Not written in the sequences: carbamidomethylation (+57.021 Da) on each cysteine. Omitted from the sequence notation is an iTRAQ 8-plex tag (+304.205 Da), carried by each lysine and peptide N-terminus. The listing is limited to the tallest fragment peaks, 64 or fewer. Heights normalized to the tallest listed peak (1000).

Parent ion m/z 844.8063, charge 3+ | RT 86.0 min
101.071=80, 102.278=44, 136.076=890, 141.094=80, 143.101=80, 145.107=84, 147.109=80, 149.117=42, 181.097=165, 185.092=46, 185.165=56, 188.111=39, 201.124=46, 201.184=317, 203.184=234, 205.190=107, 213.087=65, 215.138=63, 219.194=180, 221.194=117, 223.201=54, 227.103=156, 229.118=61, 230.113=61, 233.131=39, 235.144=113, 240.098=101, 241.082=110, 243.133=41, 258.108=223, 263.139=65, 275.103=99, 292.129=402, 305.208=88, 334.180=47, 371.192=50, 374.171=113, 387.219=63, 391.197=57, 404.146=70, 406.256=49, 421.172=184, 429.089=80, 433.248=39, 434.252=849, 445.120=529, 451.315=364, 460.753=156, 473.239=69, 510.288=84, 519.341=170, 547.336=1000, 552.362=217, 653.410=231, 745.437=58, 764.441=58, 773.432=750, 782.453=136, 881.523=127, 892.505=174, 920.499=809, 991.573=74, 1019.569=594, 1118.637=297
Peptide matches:
  ELPEFVVYQEIVETTK, 99%
Mass error: -0.5 ppm | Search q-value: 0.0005 | Protein: DEAH-box helicase 37 (Dhx37, A0ABK0LZ73) | Neutral mass: 2531.397 Da | Order not fixed by the main ion series: P3-E4, Y8-I11
Annotation: y1+ = 451.32, y2+ = 552.36, y3+ = 653.41, y4+ = 782.45, y5+ = 881.52, b1+ = 434.25, b2+ = 547.34, b4+ = 773.43, b5+ = 920.50, b6+ = 1019.57, b7+ = 1118.64, y4-H2O+ = 764.44, a1+ = 406.26, a2+ = 519.34, a4+ = 745.44, a5+ = 892.51, a6+ = 991.57, VE-CO internal = 201.12, EI-CO internal = 215.14, PE internal = 227.10, VE internal = 229.12, QE-CO internal = 230.11, VY-CO internal = 235.14, QE-H2O internal = 240.10, EI internal = 243.13, QE internal = 258.11, VY internal = 263.14, YQ internal = 292.13, QEI internal = 371.19, PEF internal = 374.17, VYQ internal = 391.20, YQE internal = 421.17, PEFV internal = 473.24, Imm-Q = 101.07, Imm-Y = 136.08, whole tag = 305.21

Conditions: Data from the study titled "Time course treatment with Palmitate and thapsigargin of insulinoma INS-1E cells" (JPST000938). Source species: Rattus rattus. The sample: material: INS-1E insulinoma cells; strain: INS-1E. Proteolysis was carried out with trypsin. The instrument was LTQ Orbitrap Velos, and the fragmentation method was HCD.